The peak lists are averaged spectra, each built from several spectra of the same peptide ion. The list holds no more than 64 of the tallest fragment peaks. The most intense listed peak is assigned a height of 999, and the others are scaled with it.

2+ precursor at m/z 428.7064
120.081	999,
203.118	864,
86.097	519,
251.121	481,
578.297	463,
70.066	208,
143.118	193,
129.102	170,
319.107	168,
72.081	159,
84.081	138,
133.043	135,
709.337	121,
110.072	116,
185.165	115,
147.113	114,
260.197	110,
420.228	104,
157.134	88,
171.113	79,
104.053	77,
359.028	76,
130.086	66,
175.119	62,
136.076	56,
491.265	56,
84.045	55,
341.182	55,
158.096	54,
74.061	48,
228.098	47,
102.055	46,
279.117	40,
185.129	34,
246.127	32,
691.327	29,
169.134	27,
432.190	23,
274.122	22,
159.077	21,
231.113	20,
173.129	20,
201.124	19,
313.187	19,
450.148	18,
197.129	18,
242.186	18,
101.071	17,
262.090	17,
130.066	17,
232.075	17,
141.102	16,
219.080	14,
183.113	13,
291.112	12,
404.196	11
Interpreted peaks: y1 = 147.113 | y2 = 260.197 | y3 = 420.228 | y4 = 491.265 | y5 = 578.297 | y6 = 709.337 | b2 = 279.117 | y1-H2O = 129.102 | y1-NH3 = 130.086 | y2-H2O = 242.186 | y6-H2O = 691.327 | a2 = 251.121 | SA internal = 159.077 | MS internal = 219.080 | AC[Carbamidomethyl] internal = 232.075 | C[Carbamidomethyl]L-CO internal = 246.127 | C[Carbamidomethyl]L internal = 274.122 | SAC[Carbamidomethyl] internal = 319.107 | SAC[Carbamidomethyl]L internal = 432.190 | MSAC[Carbamidomethyl] internal = 450.148 | Imm-K-NH3 = 84.081 | Imm-L/I = 86.097 | Imm-M = 104.053 | Imm-F = 120.081 | Imm-C(cam) = 133.043
Suggested sequence: FMSAC[Carbamidomethyl]LK
Reliability: firm
Other possibilities: -
Modifications: carbamidomethylation on C5
Explained intensity: 61%
From protein: Phosphate starvation-inducible protein PsiF (psiF, P0AFM4)
Residues: 97-103
Protein's organism: Escherichia coli
Residues the ladder does not order: none

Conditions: Organism(s): Escherichia coli. Fragment ions were generated by HCD.